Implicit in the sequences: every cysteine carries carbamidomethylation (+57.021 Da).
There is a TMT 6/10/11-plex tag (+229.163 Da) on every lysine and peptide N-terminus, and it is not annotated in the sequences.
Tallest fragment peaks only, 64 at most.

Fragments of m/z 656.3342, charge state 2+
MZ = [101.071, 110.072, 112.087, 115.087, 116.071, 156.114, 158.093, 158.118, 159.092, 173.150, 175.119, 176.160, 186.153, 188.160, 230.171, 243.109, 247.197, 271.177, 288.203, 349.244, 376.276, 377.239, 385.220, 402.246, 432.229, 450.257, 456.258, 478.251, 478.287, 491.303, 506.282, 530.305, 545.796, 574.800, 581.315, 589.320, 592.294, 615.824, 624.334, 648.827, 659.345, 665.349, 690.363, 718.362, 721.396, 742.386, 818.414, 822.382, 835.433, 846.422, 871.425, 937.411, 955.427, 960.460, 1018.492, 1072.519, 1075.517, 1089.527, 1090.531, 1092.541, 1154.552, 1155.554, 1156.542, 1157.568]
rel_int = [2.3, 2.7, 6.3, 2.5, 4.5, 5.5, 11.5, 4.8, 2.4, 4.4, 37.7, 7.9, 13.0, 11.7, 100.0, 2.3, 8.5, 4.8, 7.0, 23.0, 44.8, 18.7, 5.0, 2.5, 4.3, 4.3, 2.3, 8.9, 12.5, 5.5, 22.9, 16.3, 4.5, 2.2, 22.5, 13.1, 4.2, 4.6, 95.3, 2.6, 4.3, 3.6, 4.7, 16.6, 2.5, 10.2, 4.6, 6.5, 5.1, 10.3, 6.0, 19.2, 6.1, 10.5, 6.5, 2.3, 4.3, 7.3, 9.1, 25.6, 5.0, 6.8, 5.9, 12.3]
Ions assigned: 175.119 [y1 +R], 288.203 [y2 +L], 402.246 [y3 +N], 530.305 [y4 +Q], 659.345 [y5 +E], 377.239 [b1 +F], 506.282 [b2 +E], 158.093 [y1-NH3], 271.177 [y2-NH3], 385.220 [y3-NH3], 742.386 [y6-CH4SO], 871.425 [y7-CH4SO], 589.320 [b3-CH4SO], 718.362 [b4-CH4SO], 846.422 [b5-CH4SO], 960.460 [b6-CH4SO], 349.244 [a1], 478.287 [a2], 624.334 [p-CH4SO++], 101.071 [immonium Q], 112.087 [immonium R-NH3], 230.171 [tag ion]
Possible sequences: {"FEM(ox)EQNLR": "confident"}
Modified residues: oxidation on M3 | Precursor mass error: +3.6 ppm | Share of listed intensity explained: 58% | Bond coverage: 7 of 7 | Neutral mass: 1310.654 Da

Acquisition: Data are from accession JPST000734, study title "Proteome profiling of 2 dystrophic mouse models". The sample derives from Mus musculus. Experimental condition: strain: C57BL/6 background; material: tibialis anterior muscle; health: mixed: healthy and Duchenne muscular dystrophy models; time: 80 weeks of age; multiplexed genotypes: wild type, mdx, mdx52 (3 mice each); fraction: IEF fraction 45. Protease: trypsin. Mass spectrometer: Q Exactive. Fragmentation method: HCD.